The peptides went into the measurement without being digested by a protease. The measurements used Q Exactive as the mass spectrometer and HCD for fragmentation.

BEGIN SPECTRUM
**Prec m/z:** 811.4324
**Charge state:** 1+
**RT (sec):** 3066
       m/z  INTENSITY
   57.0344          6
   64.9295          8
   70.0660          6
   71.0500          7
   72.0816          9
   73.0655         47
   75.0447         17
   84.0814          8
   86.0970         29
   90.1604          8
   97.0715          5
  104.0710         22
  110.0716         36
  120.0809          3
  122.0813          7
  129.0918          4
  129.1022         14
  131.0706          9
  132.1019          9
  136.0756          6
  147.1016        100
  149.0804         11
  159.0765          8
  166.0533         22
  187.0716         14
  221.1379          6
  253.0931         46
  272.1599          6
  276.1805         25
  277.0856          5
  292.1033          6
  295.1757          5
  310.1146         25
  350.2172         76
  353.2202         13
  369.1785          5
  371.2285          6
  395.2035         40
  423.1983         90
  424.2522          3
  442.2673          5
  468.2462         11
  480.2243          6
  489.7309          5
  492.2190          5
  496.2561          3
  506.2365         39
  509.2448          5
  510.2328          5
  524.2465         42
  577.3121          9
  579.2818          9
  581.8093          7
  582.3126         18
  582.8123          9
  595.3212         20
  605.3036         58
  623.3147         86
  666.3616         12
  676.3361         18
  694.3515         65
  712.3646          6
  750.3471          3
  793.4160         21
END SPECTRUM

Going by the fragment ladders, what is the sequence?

The 1+ precursor ion, m/z 811.4324, has neutral mass 810.425 Da.

Series: b; read from: N-terminus; start: a proton (1.007):
b2 253.0931: +252.0858 = a gap consistent with D + H
b3 310.1146: +57.0215 = G
b4 423.1983: +113.0837 = L/I
b5 524.2465: +101.0482 = T
b6 623.3147: +99.0682 = V
b7 694.3515: +71.0368 = A
How far from the last b ion to MH+ minus water? 99.07 = V

Putting the steps together: <gap 252.0858>GLTVAV. This is not a full sequence. Leu and Ile weigh the same, so both are written L.

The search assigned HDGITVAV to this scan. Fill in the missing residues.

The gap of 252.0858 is HD, calculated 252.086.
Peptide mass: 810.424 Da (calculated).

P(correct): 99%
Fragment ions: 423.1983 is b(4); 623.3147 is b(6); 694.3515 is b(7); 605.3036 is b(6)-H2O; 253.0931 is b(2); 524.2465 is b(5); 395.2035 is a(4); 506.2365 is b(5)-H2O; 110.0716 is Imm-H; 86.0970 is Imm-L/I; 310.1146 is b(3); 793.4160 is precursor-H2O; 595.3212 is a(6); 676.3361 is b(7)-H2O; 666.3616 is a(7); 72.0816 is Imm-V; 371.2285 is y(4)-H2O; 272.1599 is int(GIT)